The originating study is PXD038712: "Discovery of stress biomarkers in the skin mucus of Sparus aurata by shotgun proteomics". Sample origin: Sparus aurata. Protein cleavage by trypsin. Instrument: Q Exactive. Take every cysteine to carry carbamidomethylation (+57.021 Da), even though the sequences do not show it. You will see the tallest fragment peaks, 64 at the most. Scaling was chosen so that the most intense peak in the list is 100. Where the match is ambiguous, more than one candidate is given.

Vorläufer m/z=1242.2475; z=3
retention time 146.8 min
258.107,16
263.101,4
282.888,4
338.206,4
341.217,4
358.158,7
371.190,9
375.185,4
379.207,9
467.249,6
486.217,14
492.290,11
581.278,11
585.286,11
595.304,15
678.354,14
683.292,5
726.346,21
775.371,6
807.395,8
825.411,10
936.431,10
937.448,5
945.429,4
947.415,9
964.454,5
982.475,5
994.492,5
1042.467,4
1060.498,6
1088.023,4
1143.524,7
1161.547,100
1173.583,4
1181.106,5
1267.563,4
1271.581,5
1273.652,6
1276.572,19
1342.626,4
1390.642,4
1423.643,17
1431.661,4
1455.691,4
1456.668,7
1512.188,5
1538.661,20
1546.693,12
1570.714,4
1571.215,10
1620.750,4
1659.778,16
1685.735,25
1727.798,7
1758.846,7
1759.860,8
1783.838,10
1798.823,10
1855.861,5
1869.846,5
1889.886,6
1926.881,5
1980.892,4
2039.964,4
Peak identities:
m/z 258.11: int. EQ
m/z 263.10: int. FD
m/z 358.16: b3
m/z 371.19: int. IEQ
m/z 379.21: y3
m/z 486.22: b4
m/z 492.29: y4
m/z 581.28: y10(2+)
m/z 585.29: b5
m/z 678.35: y6
m/z 807.40: y7
m/z 936.43: y8
m/z 945.43: b8
m/z 1143.52: y10-H2O
m/z 1161.55: y10
m/z 1267.56: b11
m/z 1276.57: y11
m/z 1390.64: y24(2+)
m/z 1423.64: y12
m/z 1538.66: y13
m/z 1570.71: y27(2+)
m/z 1571.22: y27(2+) M+1
m/z 1685.74: y14
m/z 1727.80: b15
m/z 1798.82: y15
m/z 1855.86: b16
m/z 1869.85: y16
m/z 1926.88: b17
m/z 1980.89: y17-NH3
m/z 2039.96: b18
Sequence: DIEQVTQMGQHPTYVQALFDFDPQEEGELGFR (prob. 99%)
Molecular formula: C165H242N42O55S | Theoretical neutral mass: 3723.7151 Da | Error: +1.5 ppm | Bond coverage: 18 of 31 | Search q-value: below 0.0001 | Protein: Growth factor receptor-bound protein 2b (GRB2, A0A671TWF0) | Location: 150-181 | Neutral mass: 3723.721 Da